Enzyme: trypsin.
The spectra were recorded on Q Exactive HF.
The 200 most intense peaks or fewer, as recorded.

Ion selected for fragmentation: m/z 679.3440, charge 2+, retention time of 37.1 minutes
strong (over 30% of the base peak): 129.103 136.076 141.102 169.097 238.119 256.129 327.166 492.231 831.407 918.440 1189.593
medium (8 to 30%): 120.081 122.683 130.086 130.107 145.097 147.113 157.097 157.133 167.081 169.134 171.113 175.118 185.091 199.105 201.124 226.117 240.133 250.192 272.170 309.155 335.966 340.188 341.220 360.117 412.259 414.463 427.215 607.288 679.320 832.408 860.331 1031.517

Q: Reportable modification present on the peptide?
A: No modifications to list.

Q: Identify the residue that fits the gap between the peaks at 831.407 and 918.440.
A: For a gap of 87.033, the match is serine (S), with residue mass 87.032.

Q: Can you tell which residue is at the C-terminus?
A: Lysine, K.

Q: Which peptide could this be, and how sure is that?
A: APSAISPIESEEK
Certainty: 0.99

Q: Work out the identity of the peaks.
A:
* 147.113 = y1
* 492.231 = y4
* 831.407 = y7
* 918.440 = y8
* 1031.517 = y9
* 1189.593 = y11
* 169.097 = b2
* 256.129 = b3
* 327.166 = b4
* 129.103 = y1-H2O
* 130.086 = y1-NH3
* 238.119 = b3-H2O
* 309.155 = b4-H2O
* 141.102 = a2
* 157.097 = internal PS-CO
* 167.081 = internal PS-H2O
* 185.091 = internal PS
* 201.124 = internal IS
* 340.188 = internal PIE
* 427.215 = internal SPIE
* 130.107 = y1-H2O iso1
* 832.408 = y7 iso1